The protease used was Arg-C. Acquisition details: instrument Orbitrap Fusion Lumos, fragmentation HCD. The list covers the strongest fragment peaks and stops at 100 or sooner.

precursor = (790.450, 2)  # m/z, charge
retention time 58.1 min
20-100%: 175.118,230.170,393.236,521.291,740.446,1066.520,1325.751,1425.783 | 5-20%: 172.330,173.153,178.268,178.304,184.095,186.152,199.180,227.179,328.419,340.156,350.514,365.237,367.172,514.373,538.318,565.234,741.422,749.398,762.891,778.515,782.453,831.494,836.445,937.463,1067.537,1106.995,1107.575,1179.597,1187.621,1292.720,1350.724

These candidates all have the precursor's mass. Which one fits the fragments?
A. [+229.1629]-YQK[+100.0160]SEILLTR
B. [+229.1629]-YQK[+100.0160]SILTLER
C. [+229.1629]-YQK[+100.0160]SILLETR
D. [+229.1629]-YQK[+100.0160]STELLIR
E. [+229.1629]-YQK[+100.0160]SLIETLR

D, i.e. [+229.1629]-YQK[+100.0160]STELLIR. Series b and y, matched ions: 6 for A, 6 for B, 6 for C, 9 for D and 6 for E.

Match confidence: 90%
Assigned peaks:
ion	m/z
y1	175.118
intact tag	230.170
a1	365.237
b1	393.236
y4	514.373
b2	521.291
b3	749.398
y7	831.494
b4	836.445
b6	1066.520
b7	1179.597